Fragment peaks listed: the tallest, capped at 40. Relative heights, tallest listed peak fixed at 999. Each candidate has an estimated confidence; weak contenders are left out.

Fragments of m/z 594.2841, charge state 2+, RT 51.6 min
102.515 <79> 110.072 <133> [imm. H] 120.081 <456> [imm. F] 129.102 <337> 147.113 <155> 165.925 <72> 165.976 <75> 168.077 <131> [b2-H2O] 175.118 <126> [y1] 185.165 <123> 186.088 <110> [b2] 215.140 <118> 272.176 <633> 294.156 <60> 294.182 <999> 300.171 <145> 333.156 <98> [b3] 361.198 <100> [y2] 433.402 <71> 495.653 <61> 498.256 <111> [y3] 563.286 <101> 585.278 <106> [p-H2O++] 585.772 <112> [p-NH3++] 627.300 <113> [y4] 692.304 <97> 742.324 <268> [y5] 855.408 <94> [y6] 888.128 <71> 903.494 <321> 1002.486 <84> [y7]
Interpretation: QGFLDEHWR
Confidence: near certain, 99%
Lower-ranked matches: none found
Mods: none | Bond coverage: 7 of 8 | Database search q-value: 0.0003 | Protein: Peptide methionine sulfoxide reductase MsrA (msrA, A0A9Q3LCY6) | Residues the ladder does not order: Q1-G2

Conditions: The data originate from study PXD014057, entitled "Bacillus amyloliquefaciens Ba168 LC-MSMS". The sample material stems from Bacillus amyloliquefaciens. Culture supernatant proteins precipitated with ammonium sulfate, FASP digestion with trypsin, C18 desalting; nanoLC-MS/MS on C18 (60 min gradient) with Q Exactive, positive mode, data-dependent top10 HCD. Conditions of this sample: strain: Ba168 (CGMCC 6462); material: culture supernatant proteins; medium: inorganic nitrogen medium (glucose, ammonium sulfate); time: 72 h; extract: ammonium sulfate precipitate, tryptic digest. The digesting enzyme was trypsin. Which instrument? Q Exactive.